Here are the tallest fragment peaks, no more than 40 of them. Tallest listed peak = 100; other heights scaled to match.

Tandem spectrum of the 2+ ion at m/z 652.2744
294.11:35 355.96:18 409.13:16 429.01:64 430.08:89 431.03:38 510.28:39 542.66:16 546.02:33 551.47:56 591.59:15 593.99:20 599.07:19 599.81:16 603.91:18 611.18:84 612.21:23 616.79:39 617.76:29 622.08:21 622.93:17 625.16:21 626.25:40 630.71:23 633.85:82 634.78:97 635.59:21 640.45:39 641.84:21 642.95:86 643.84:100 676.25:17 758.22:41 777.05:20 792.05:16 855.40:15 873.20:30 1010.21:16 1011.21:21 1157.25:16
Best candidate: SDNNDFTTDFK
Reliability: very strong
Mods: none
Formula: C55H78N14O23
Cleavages seen: 8 of 10
Source protein: Uncharacterized protein (A0A220K8M7)
Precursor neutral mass: 1302.534 Da
Fragment assignments: y2 at 294.11; y3 at 409.13; y4 at 510.28; b5 at 546.02; y9++ at 551.47; y10-H2O++ at 599.81; y5 at 611.18; y5 iso1 at 612.21; p-H2O++ at 642.95; y6 at 758.22; y7 at 873.20; b9 at 1010.21; b10 at 1157.25

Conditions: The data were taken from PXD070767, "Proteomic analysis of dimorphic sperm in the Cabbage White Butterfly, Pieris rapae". The sample originates from Pieris rapae rapae. Recorded for this sample: health: wild-caught adult male. Peptides were produced with trypsin as the protease. The mass spectrometer used was Orbitrap Fusion Lumos, with CID as the fragmentation method. Fragment masses are of low resolution, good to about 0.5 m/z.